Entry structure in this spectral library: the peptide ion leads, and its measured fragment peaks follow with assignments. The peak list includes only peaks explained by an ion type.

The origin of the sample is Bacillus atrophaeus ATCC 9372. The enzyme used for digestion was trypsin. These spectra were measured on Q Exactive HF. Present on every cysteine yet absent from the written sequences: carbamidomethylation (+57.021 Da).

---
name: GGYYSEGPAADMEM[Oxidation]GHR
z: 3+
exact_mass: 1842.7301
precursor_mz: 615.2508
mz_values: [127.086, 136.075, 141.102, 155.081, 169.097, 175.118, 226.117, 233.091, 251.101, 278.113, 297.154, 355.158, 369.195, 481.692, 516.226, 533.738, 562.244, 565.736, 585.246, 594.249, 645.271, 658.774, 670.282, 702.280, 712.310, 776.316, 827.340, 891.338, 898.379, 962.373, 969.406, 1033.410, 1123.481, 1130.460, 1187.479]
intensity_values: [3, 100, 2, 7, 2, 8, 8, 3, 4, 13, 4, 2, 5, 2, 3, 5, 5, 12, 4, 19, 7, 3, 4, 7, 6, 10, 7, 19, 6, 11, 2, 5, 3, 4, 3]
ann: ["internal-GP-CO", "Y immonium", "internal-PA-CO", "internal-GP", "internal-PA", "y1", "internal-GPA", "internal-YS-H2O", "internal-YS", "b3", "internal-GPAA", "internal-EGPA", "y3", "y8++", "y4", "y10-CH4SO++", "y11-CH4SO++", "y10++", "y11-H2O++", "y11++", "y5", "y12++", "y13-CH4SO++", "y13++", "y6-CH4SO", "y6", "y7-CH4SO", "y7", "y8-CH4SO", "y8", "y9-CH4SO", "y9", "y11-CH4SO", "y10", "y11"]
Chance of being right: 99%

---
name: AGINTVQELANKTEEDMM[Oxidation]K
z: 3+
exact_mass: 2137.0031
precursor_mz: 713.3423
mz_values: [147.113, 171.111, 188.102, 216.098, 228.134, 230.149, 242.149, 258.108, 294.148, 311.171, 329.181, 356.192, 425.190, 663.307, 669.257, 718.833, 734.306, 759.859, 782.846, 783.347, 791.855, 798.291, 809.393, 841.401, 859.921, 883.400, 891.910, 899.350, 940.428, 948.943, 1027.435, 1077.490, 1141.476, 1148.529, 1212.524, 1325.609, 1454.659]
intensity_values: [42, 24, 24, 48, 65, 21, 34, 27, 42, 37, 23, 31, 58, 37, 25, 22, 29, 28, 35, 72, 63, 25, 30, 79, 36, 22, 60, 55, 80, 100, 24, 30, 57, 36, 46, 29, 23]
ann: ["y1", "internal-GI", "internal-NT-CO", "internal-NT", "internal-IN", "y2-CH4SO", "b3", "internal-QE", "y2", "internal-INT-H2O", "internal-INT", "b4", "y3", "y11++", "y5", "y12-H2O++", "y6-CH4SO", "y13-CH4SO++", "y13-H2O++", "y13-NH3++", "y13++", "y6", "y14-CH4SO++", "y14++", "y15-CH4SO++", "y15-NH3++", "y15++", "y7", "y16-NH3++", "y16++", "y8", "y9-CH4SO", "y9", "y10-CH4SO", "y10", "y11", "y12"]
Chance of being right: 95%
Other candidates: AGINTVQELANKTEEDM[Oxidation]MK - 5%

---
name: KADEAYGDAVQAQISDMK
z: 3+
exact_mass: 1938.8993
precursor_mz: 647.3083
mz_values: [136.076, 147.112, 200.103, 207.112, 235.107, 278.153, 393.182, 480.211, 515.245, 593.293, 641.294, 678.309, 704.326, 721.343, 792.390, 804.364, 850.352, 903.422, 920.442, 921.393, 1020.466]
intensity_values: [100, 23, 10, 10, 8, 23, 7, 22, 11, 17, 8, 19, 12, 10, 40, 7, 31, 36, 31, 64, 18]
ann: ["Y immonium", "y1", "internal-QA", "internal-AY-CO", "internal-AY", "y2", "y3", "y4", "b5", "y5", "parent-H2O+++", "b6", "y6-NH3", "y6", "y7", "y15-H2O++", "b8", "y8-NH3", "y8", "b9", "b10"]
Chance of being right: 99%